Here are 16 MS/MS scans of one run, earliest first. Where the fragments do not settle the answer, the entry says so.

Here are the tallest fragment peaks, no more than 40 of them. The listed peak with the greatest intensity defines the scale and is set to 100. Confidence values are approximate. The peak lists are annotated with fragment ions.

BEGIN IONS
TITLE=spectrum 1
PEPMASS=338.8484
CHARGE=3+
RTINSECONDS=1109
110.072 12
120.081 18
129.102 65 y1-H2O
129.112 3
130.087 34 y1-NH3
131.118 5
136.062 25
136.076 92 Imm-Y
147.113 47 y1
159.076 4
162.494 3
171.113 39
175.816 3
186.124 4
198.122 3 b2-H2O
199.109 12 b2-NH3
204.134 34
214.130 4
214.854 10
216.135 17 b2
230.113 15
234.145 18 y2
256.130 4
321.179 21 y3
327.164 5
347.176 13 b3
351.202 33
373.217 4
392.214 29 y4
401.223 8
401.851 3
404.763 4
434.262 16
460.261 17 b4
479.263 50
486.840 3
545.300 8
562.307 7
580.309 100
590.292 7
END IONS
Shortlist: {"SKMIYASSK": 0.99}

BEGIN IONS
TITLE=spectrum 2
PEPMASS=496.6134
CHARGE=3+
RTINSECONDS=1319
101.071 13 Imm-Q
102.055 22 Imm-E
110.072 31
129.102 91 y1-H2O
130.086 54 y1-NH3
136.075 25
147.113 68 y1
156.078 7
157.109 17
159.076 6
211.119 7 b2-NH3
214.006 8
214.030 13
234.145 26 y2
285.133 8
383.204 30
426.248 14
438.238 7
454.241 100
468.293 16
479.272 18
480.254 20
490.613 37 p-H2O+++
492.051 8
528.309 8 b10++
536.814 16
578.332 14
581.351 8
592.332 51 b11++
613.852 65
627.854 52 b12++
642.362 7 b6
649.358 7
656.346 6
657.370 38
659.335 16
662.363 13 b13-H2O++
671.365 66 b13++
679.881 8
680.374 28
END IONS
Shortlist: {"ARLETAVRASQASK": 0.90}

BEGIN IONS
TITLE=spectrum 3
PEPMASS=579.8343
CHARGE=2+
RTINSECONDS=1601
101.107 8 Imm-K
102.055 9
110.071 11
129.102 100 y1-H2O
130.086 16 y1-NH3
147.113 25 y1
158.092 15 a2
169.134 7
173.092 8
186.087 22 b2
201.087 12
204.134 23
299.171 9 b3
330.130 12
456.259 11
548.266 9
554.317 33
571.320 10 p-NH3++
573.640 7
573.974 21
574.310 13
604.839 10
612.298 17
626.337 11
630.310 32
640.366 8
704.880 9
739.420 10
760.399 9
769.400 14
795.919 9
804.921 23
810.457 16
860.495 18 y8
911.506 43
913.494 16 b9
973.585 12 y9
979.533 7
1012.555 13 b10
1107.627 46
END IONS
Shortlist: {"NALGSRVTNVK": 0.90}
Looks chimeric with: KAEEATPVTALRHEGK, charge 3, m/z 579.65; its peaks: y2 204.134, y5 626.337, b6 630.310, y6 739.420, y7 810.457, y8 911.506, y10 1107.627

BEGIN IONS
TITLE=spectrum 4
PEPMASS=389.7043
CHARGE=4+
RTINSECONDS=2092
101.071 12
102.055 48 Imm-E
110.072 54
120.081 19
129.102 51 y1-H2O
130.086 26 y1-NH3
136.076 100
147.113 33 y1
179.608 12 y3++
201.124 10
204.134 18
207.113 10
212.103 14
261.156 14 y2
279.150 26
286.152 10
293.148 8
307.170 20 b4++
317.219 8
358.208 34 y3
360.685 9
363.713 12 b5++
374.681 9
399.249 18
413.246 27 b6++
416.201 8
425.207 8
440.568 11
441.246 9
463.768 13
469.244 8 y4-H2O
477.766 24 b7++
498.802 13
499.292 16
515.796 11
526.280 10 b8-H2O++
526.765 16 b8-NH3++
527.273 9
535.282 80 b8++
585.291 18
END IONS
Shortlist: {"RNWRIVEDEPNK": 0.99}

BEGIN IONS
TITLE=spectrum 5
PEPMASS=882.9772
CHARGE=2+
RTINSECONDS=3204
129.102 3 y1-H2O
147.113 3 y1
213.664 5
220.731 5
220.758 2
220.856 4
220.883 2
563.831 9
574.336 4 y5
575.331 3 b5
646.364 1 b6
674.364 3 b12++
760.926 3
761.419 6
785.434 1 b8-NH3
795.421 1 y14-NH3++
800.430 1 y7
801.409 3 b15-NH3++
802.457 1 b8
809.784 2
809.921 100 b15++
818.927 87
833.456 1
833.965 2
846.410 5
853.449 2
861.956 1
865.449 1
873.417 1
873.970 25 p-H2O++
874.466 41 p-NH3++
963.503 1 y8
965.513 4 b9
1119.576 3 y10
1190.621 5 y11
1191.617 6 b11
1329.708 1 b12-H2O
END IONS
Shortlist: {"ASFLRAGVYPERVGDK": 0.90}

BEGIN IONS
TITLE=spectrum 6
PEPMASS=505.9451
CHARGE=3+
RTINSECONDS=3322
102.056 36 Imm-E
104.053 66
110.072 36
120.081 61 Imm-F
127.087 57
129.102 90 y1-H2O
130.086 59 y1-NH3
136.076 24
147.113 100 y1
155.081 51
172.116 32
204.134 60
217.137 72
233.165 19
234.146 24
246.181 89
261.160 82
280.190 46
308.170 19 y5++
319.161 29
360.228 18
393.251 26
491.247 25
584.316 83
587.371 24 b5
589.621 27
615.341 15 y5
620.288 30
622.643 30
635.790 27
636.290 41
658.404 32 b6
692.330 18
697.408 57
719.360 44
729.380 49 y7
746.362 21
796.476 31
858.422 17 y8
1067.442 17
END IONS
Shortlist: {"LARFVAEGGPELEK": 0.90}
Looks chimeric with: RLAQDLVVEAADSK, charge 3, m/z 505.61; its peaks: y2 234.146, y5 491.247, b5 584.316, y6 620.288, y7 719.360

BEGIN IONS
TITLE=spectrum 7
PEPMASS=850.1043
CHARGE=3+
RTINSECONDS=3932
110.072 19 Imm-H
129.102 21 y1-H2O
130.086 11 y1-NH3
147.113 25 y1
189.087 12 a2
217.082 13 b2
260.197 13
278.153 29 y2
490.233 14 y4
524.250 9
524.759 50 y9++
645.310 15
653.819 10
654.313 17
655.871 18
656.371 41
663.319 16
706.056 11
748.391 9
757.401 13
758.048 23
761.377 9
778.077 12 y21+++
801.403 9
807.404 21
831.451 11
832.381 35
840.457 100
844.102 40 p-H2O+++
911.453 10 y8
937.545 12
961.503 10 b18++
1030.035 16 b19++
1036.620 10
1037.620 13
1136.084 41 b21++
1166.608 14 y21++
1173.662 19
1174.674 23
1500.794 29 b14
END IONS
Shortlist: {"SETDTSLIRGLVLDHGARHPDMK": 0.90}

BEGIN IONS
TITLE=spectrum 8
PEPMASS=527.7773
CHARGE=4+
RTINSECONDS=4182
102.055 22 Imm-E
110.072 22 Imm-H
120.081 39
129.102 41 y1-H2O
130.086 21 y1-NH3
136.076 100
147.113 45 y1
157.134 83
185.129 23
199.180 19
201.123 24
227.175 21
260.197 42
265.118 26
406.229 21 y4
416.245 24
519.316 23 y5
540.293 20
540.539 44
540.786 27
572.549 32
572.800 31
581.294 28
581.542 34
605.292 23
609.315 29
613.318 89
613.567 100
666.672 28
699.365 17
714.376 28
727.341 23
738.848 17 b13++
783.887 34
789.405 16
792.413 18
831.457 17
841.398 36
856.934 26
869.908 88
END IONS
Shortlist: {"HSVEVQVHVMSENILTGTK": 0.60}

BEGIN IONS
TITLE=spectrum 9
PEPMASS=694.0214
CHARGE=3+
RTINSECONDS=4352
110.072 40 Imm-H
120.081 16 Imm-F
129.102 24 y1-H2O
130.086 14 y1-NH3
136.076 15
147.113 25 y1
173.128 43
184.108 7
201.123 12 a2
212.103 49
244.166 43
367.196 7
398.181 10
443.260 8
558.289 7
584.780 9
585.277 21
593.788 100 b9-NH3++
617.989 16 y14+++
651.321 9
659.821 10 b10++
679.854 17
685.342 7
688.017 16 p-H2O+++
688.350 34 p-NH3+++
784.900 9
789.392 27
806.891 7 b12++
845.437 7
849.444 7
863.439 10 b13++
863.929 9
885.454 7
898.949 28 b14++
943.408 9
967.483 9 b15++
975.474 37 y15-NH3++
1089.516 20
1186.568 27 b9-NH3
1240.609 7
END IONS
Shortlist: {"LDFRRQQMQDFFLAHK": 0.90}

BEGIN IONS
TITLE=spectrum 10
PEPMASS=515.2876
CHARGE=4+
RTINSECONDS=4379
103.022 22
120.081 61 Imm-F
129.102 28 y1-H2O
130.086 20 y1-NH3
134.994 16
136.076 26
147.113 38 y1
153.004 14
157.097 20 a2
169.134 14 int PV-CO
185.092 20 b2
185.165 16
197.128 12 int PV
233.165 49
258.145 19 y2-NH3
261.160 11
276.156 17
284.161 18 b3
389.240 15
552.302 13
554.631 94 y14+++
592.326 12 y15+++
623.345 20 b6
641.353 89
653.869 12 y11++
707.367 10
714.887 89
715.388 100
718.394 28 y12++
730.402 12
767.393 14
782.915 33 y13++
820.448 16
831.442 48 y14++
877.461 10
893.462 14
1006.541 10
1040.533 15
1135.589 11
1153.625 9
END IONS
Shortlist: {"SPVLPEEAPFSRRFGLQK": 0.90}

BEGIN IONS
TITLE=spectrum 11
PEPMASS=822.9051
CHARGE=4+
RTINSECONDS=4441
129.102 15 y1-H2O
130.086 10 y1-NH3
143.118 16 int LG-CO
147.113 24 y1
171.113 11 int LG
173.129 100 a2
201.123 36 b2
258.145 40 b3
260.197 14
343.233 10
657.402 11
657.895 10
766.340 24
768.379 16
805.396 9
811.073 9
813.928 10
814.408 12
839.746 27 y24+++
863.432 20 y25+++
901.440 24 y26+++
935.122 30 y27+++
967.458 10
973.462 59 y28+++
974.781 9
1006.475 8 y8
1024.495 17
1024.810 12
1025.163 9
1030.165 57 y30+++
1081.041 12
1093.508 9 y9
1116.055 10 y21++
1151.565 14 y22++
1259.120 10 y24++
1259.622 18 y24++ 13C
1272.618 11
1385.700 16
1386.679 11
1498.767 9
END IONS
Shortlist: {"SLGLDTNASQAAGGRAPLEEGSLSPSRECWTK": 0.90}

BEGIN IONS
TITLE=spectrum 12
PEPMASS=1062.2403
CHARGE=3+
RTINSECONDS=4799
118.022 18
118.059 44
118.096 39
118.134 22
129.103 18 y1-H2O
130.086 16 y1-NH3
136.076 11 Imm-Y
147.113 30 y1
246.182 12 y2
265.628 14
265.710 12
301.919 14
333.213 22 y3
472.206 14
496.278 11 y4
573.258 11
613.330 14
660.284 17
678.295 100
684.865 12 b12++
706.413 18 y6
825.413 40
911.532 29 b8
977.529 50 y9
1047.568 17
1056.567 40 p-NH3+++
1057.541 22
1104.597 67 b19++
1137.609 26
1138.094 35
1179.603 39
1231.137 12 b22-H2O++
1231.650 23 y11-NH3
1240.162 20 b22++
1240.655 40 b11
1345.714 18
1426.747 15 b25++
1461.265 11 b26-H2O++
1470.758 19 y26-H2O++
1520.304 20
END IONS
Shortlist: {"LIRSNLVDNTNQVEVLQRDPSSPLYSVK": 0.90}

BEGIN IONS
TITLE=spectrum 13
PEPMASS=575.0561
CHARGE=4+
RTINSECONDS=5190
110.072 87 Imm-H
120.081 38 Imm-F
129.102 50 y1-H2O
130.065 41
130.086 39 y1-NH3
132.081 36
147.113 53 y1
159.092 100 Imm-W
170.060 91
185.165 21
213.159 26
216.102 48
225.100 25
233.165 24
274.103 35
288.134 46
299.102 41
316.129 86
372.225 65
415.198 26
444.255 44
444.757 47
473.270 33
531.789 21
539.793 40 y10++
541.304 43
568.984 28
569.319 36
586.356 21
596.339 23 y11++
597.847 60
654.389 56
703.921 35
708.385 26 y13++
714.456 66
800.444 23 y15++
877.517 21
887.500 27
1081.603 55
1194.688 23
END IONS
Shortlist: {"SSHTWVALSHIAGLCNRAVFK": 0.90}
Looks chimeric with: WEVLIGSTHILTPQK, charge 3, m/z 574.66; its peaks: b2 316.129, y3 372.225, b3 415.198, y4 473.270, y5 586.356, y10 1081.603, y11 1194.688

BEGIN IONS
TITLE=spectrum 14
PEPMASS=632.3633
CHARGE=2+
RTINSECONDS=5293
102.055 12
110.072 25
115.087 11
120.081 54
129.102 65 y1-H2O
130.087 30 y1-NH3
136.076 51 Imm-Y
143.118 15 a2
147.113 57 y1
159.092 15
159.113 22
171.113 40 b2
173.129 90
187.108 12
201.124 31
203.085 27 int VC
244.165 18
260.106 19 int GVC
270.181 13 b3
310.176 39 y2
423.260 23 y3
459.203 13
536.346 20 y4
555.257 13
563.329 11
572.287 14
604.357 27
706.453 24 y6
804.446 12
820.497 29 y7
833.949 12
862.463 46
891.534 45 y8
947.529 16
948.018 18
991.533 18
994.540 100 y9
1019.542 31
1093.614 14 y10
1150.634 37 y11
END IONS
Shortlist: {"LGVCANGLLIYK": 0.99}

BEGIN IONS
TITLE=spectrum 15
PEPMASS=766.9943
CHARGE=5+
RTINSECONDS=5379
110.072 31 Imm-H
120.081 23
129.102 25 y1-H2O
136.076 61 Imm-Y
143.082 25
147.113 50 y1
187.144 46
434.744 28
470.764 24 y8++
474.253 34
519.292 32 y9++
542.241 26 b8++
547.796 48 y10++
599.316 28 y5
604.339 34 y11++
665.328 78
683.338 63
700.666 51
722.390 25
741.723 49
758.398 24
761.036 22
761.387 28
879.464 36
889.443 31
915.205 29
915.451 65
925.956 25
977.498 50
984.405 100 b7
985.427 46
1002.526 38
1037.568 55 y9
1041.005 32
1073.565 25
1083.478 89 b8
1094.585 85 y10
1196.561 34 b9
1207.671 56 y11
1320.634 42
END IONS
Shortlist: {"YRYQDEEVLPPEHISPQVTNEVLGPELVHVSEK": 0.90}

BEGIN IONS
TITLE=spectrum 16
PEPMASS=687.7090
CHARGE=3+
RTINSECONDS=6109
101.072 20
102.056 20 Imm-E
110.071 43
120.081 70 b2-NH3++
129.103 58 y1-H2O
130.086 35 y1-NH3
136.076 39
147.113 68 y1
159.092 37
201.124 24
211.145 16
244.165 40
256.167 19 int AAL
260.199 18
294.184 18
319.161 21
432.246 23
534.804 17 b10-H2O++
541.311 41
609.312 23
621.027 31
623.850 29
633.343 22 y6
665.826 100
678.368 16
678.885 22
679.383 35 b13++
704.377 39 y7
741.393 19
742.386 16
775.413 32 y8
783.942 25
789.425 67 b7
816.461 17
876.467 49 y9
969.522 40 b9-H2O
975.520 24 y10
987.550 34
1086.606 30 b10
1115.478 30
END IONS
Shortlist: {"RVLGFSEPTVVTAALNCVGK": 0.90}

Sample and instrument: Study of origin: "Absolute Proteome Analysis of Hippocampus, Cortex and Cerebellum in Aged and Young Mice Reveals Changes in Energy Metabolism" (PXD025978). The sample was taken from Mus musculus. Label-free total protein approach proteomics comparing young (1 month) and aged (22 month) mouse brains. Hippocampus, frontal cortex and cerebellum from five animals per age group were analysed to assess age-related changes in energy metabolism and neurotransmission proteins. Brain regions lysed in SDS; MED FASP digestion with LysC then trypsin without cysteine alkylation; LC-MS/MS on Q Exactive HF; MaxQuant analysis with total protein approach quantification. The digestion used trypsin. The measurements used Q Exactive HF as the mass spectrometer and HCD for fragmentation.